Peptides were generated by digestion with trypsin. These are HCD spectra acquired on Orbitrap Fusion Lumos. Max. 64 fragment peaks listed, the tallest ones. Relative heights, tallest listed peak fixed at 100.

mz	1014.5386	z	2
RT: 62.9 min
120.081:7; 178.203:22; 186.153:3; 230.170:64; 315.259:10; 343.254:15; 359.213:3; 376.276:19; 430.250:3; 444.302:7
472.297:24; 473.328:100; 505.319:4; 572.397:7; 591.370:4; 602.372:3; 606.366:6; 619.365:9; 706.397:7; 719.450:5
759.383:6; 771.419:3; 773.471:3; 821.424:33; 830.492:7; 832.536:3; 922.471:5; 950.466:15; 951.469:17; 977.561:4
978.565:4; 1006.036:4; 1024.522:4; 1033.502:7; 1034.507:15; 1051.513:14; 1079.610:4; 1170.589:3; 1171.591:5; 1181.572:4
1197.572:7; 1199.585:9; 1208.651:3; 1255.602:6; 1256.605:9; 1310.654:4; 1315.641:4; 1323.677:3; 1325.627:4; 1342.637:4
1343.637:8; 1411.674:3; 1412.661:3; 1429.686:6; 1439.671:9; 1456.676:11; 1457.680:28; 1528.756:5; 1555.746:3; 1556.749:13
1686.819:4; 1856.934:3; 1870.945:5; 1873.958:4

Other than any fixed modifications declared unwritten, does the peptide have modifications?
Yes. What should be reported: a TMT 6/10/11-plex tag on the N-terminus and a TMT 6/10/11-plex tag on K14.

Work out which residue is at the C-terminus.
It is lysine (K).

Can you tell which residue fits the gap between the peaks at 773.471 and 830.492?
Here the gap is 57.021, a match for glycine (G) with its residue mass of 57.021.

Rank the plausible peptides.
[TMT6plex]-LEFSDETFGSNVPK[TMT6plex]
Posterior probability: 99%

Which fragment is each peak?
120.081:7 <imm(F)>; 178.203:22 <?>; 186.153:3 <?>; 230.170:64 <cleaved tag>; 315.259:10 <a1>; 343.254:15 <b1>; 359.213:3 <?>; 376.276:19 <y1>; 430.250:3 <?>; 444.302:7 <a2>
472.297:24 <b2>; 473.328:100 <y2>; 505.319:4 <?>; 572.397:7 <y3>; 591.370:4 <a3>; 602.372:3 <?>; 606.366:6 <?>; 619.365:9 <b3>; 706.397:7 <b4>; 719.450:5 <?>
759.383:6 <?>; 771.419:3 <?>; 773.471:3 <y5>; 821.424:33 <b5>; 830.492:7 <y6>; 832.536:3 <?>; 922.471:5 <a6>; 950.466:15 <b6>; 951.469:17 <b6 M+1>; 977.561:4 <y7>
978.565:4 <y7 M+1>; 1006.036:4 <?>; 1024.522:4 <?>; 1033.502:7 <b7-18>; 1034.507:15 <?>; 1051.513:14 <b7>; 1079.610:4 <?>; 1170.589:3 <?>; 1171.591:5 <?>; 1181.572:4 <?>
1197.572:7 <?>; 1199.585:9 <?>; 1208.651:3 <?>; 1255.602:6 <b9>; 1256.605:9 <?>; 1310.654:4 <?>; 1315.641:4 <?>; 1323.677:3 <?>; 1325.627:4 <?>; 1342.637:4 <b10>
1343.637:8 <?>; 1411.674:3 <?>; 1412.661:3 <?>; 1429.686:6 <?>; 1439.671:9 <?>; 1456.676:11 <b11>; 1457.680:28 <?>; 1528.756:5 <?>; 1555.746:3 <b12>; 1556.749:13 <?>
1686.819:4 <?>; 1856.934:3 <?>; 1870.945:5 <?>; 1873.958:4 <?>

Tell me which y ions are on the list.
y1, y2, y3, y5, y6 and y7.